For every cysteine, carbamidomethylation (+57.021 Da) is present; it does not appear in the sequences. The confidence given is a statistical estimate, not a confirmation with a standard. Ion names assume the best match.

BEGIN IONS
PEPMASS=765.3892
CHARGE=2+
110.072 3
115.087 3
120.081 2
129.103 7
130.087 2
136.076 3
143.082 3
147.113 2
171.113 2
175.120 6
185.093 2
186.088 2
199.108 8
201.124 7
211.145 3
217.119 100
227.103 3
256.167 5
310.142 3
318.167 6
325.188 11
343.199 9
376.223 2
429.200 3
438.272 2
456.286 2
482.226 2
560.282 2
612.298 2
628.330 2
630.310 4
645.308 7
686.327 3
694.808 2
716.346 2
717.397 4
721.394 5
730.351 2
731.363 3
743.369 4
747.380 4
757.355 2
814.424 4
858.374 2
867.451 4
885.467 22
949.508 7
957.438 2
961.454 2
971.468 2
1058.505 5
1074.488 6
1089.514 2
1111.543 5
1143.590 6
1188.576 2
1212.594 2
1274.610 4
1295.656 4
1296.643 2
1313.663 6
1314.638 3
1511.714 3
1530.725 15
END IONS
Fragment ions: 217.119 is y2, 885.467 is b9, 325.188 is b4-H2O, 343.199 is b4, 199.108 is y2-H2O, 201.124 is int. IS, 645.308 is y6, 1074.488 is y10, 318.167 is y3, 1313.663 is b13, 1111.543 is b11, 256.167 is b3, 867.451 is b9-H2O, 1295.656 is b13-H2O, 1274.610 is y12, 814.424 is b8, 143.082 is b2, 429.200 is int. PETT, 686.327 is b7, 115.087 is a2, 227.103 is int. PE, 1212.594 is b12, 1296.643 is b13-NH3, 438.272 is b5-H2O, 716.346 is y7, 456.286 is b5
Possible peptides:
* AAISLDDKAPETTPT	high
Modifications: none; Theoretical neutral mass: 1528.7621 Da; Precursor error: +1.2 ppm; Cleavages seen: 10 of 14; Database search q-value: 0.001; Organism: Enterobacter cloacae; Specificity: one end was not made by the enzyme; Stretches of unproven order: P10-E11, P14-T15

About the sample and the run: The biological material was derived from Enterobacter cloacae. The digest was prepared with trypsin. Which instrument? Q Exactive Plus. The software merged each recognised isotope cluster into one peak at charge 1.